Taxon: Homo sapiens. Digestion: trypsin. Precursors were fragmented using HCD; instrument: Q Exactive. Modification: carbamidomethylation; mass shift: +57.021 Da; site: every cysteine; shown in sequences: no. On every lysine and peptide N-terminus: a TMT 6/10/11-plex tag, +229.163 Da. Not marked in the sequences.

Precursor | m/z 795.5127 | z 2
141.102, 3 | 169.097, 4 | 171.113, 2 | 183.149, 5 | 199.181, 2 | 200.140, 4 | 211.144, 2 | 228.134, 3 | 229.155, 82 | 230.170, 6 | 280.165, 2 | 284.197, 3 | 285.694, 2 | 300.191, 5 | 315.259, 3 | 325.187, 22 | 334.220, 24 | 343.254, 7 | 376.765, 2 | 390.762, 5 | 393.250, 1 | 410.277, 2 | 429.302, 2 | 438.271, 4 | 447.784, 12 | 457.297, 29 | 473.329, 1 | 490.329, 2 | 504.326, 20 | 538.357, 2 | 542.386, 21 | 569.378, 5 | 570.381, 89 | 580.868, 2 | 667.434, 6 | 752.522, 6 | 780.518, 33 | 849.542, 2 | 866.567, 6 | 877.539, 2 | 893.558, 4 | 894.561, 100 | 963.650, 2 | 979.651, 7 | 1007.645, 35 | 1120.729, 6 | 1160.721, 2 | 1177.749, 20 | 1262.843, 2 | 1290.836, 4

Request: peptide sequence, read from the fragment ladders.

The precursor m/z of 795.5127 at charge 2+ translates to a neutral mass of 1589.011 Da.

b fragments, read from the N-terminus, starting with one proton (1.007):
b1 343.254: +342.247 = L/I with the terminal +229.16
b2 457.297: +114.043 = N
b3 570.381: +113.084 = L/I
b4 667.434: +97.053 = P
b5 780.518: +113.084 = L/I
b6 894.561: +114.043 = N
b7 1007.645: +113.084 = L/I
b8 1120.729: +113.084 = L/I
b9 1177.749: +57.020 = G
b10 1290.836: +113.087 = L/I
Difference between MH+ less water and the last b ion: 281.17 = a gap that this step does not resolve

Sequence with mass gaps: LNLPLNLLGL(281.17 Da). I and L are not distinguished.

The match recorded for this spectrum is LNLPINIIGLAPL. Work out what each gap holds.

APL accounts for the 281.17 gap (calc. 281.174).
Its calculated mass is 1589.012 Da, and the precursor gives 1589.011.

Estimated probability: 99%
Explained peaks: 229.155 (y2) | 300.191 (y3) | 343.254 (b1) | 457.297 (b2) | 570.381 (b3) | 667.434 (b4) | 780.518 (b5) | 894.561 (b6) | 1007.645 (b7) | 1120.729 (b8) | 1177.749 (b9) | 1290.836 (b10) | 211.144 (y2-H2O) | 877.539 (b6-NH3) | 1160.721 (b9-NH3) | 315.259 (a1) | 429.302 (a2) | 542.386 (a3) | 752.522 (a5) | 866.567 (a6) | 979.651 (a7) | 1262.843 (a10) | 141.102 (int AP-CO) | 169.097 (int AP) | 171.113 (int IG) | 200.140 (int NL-CO) | 228.134 (int NL) | 284.197 (int IIG) | 325.187 (int NLP) | 438.271 (int NLPI) | 230.170 (intact tag)